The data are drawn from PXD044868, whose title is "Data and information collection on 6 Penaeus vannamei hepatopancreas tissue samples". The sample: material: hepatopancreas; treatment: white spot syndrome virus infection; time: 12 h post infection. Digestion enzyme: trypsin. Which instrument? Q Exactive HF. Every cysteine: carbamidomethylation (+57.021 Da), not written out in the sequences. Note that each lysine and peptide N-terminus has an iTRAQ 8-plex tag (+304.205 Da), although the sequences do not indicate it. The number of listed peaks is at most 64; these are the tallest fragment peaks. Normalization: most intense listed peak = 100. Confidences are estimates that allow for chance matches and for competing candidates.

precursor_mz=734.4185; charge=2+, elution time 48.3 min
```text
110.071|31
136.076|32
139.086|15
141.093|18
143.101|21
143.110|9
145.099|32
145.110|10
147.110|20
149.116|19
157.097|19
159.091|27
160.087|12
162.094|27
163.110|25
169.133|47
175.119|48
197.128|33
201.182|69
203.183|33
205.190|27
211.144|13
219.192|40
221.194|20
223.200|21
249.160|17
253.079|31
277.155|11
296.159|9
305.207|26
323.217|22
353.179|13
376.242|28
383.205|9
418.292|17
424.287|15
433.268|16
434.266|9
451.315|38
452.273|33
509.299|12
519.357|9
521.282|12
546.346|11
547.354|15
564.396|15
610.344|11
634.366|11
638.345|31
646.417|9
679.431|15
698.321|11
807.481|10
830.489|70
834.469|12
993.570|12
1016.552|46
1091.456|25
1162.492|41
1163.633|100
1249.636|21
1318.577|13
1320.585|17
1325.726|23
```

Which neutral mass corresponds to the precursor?
1466.822 Da, i.e. (m/z − 1.00728) × 2.

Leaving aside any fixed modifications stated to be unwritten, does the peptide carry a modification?
Nope.

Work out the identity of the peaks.
830.49 → y8
175.12 → y1
1016.55 → y10
638.35 → b3
424.29 → a1
521.28 → y5
834.47 → b5
509.30 → b2
634.37 → y6
610.34 → a3

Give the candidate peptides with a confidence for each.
{"FGEPVIAGFAR": "very strong"}

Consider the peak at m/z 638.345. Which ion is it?
Peak m/z 638.345 -> b3: the first 3 residues (FGE), charge 1+.

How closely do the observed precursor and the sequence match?
Compared with the calculated m/z (734.4167), the error amounts to +2.4 ppm.

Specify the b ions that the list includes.
b2, b3 and b5.